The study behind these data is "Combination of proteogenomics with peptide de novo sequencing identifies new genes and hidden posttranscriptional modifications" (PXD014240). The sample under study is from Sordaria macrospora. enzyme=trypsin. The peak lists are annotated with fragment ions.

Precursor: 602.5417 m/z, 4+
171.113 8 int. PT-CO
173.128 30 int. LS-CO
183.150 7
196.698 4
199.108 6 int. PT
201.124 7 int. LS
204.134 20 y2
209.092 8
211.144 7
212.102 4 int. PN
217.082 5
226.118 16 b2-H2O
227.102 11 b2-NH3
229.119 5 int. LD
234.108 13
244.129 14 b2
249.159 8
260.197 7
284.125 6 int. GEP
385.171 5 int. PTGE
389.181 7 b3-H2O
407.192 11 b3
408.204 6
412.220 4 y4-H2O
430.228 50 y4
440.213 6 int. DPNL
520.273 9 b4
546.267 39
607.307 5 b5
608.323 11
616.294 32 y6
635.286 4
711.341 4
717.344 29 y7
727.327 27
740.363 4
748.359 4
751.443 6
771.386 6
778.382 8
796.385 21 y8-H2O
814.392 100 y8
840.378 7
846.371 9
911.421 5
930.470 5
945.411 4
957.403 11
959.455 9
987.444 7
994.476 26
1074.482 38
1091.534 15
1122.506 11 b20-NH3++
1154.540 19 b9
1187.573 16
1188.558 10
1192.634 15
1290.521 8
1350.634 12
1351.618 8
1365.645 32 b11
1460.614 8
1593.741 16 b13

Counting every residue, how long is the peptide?
21 residues long.

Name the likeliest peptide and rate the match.
DKYLSFERDPNLDPTGEPEGK
Confidence: secure
Competing matches: none

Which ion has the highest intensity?
The ion y8 gives the peak at m/z 814.392; it corresponds to the last 8 residues (PTGEPEGK), charge 1+.